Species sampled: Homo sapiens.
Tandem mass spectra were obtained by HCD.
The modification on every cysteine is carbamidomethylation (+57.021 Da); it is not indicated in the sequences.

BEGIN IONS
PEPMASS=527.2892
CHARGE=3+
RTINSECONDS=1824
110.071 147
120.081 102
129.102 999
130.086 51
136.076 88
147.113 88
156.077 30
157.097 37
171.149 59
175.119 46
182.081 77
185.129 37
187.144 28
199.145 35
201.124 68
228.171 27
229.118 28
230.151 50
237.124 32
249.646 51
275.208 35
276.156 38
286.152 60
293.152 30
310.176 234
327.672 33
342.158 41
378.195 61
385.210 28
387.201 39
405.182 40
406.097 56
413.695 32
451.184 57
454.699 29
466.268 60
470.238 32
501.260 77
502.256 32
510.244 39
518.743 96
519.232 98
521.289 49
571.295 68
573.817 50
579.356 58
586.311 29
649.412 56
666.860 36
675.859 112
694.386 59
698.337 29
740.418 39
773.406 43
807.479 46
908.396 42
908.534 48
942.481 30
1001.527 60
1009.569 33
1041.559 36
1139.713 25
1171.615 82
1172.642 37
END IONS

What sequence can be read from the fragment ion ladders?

The neutral mass calculated from the precursor m/z 527.2892 and charge 3+ is 1578.846 Da.

y ladder, starting at 19.018 for water plus a proton, read from the C-terminus:
y1 182.081: +163.063 = Y
y2 310.176: +128.095 = K
y ion 466.268: +156.092 = perhaps R, or G + V (order unknown)
y ion 579.356: +113.088 = L/I
y ion 694.386: +115.030 = D
y ion 1009.569: +315.183 = an unassigned stretch
Delta mass, final y ion to intact peptide (MH+): 570.28 = an unassigned stretch

b ladder as read from the N-terminus, with a proton (1.007) as the base:
b2 230.151: +229.144 = perhaps K + T (order unknown)
b ion 571.295: +341.144 = an unassigned stretch
b ion 773.406: +202.111 = perhaps T + T
b ion 1171.615: +398.209 = an unassigned stretch
From the last b ion to the whole peptide (MH+, less water): 390.23 = an unassigned stretch

Between the cleavages of b 773.406 and y 694.386, by the precursor mass: 113.07 = L/I
Between the cleavages of b 1171.615 and y 466.268, by the precursor mass: 57.02 = G
Between the cleavages of b 1171.615 and y 310.176, by the precursor mass: 99.07 = V

These singly charged ions give only part of the sequence: [229.144 Da][341.144 Da][202.111 Da]LDLGVKY. Any L could be I.

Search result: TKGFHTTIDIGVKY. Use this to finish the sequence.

229.144 Da is TK, whose residues add up to 229.143.
341.144 Da is GFH, whose residues add up to 341.149.
202.111 Da is TT, whose residues add up to 202.095.
Whole peptide: calculated 1578.841 Da, measured 1578.846.

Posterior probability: 0.99
Peak labels: y1 at 182.081, y2 at 310.176, y4 at 466.268, y5 at 579.356, y6 at 694.386, y9 at 1009.569, y10++ at 573.817, y12++ at 675.859, b2 at 230.151, b5 at 571.295, b5++ at 286.152, b7 at 773.406, b7++ at 387.201, b9++ at 501.260, b11 at 1171.615, b11++ at 586.311, y2-NH3 at 293.152, y12-H2O++ at 666.860, b6-H2O++ at 327.672, b7-H2O++ at 378.195, precursor-H2O+++ at 521.289, internal GFH at 342.158, internal DIGV at 385.210, immonium H at 110.071, immonium F at 120.081, immonium Y at 136.076